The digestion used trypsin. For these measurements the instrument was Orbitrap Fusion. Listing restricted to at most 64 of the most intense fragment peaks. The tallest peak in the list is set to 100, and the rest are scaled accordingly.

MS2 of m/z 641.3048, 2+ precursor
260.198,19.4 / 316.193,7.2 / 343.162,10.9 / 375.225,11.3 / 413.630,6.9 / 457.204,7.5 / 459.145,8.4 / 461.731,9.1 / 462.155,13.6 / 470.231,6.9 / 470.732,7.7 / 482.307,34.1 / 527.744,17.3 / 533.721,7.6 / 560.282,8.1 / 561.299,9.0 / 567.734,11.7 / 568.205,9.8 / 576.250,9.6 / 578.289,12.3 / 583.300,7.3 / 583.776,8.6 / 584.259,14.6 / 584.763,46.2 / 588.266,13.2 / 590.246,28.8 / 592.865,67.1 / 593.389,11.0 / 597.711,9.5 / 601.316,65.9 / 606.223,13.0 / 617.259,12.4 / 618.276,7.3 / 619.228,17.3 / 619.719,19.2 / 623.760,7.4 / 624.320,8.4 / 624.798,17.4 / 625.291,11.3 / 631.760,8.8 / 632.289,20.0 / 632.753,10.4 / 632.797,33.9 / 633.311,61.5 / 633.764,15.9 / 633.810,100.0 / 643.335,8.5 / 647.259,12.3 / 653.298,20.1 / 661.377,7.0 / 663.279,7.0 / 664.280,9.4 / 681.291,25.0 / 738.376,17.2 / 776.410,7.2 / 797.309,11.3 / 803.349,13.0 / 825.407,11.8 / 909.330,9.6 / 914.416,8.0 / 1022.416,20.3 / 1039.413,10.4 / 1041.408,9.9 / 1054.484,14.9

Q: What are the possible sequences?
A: LNDNSHPEDIK
P(correct): 99%

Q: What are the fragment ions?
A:
  260.198 y2
  375.225 y3
  601.316 y5
  738.376 y6
  825.407 y7
  470.231 y8(2+)
  1054.484 y9
  527.744 y9(2+)
  584.763 y10(2+)
  343.162 b3
  457.204 b4
  681.291 b6
  1022.416 b9
  583.300 y5-H2O
  576.250 y10-NH3(2+)
  663.279 b6-H2O
  664.280 b6-NH3
  653.298 a6
  632.797 precursor-NH3(2+)
  470.732 y8(2+) M+1

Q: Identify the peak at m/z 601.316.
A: The peak at m/z 601.316 is the ion y5, which here means the last 5 residues (PEDIK), charge 1+.

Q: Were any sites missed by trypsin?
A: Missed sites: 0.

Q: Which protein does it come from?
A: S1 RNA binding protein (BB050_03696, A0A1G5FN84, Flavobacterium anhuiense), residues 239 to 249.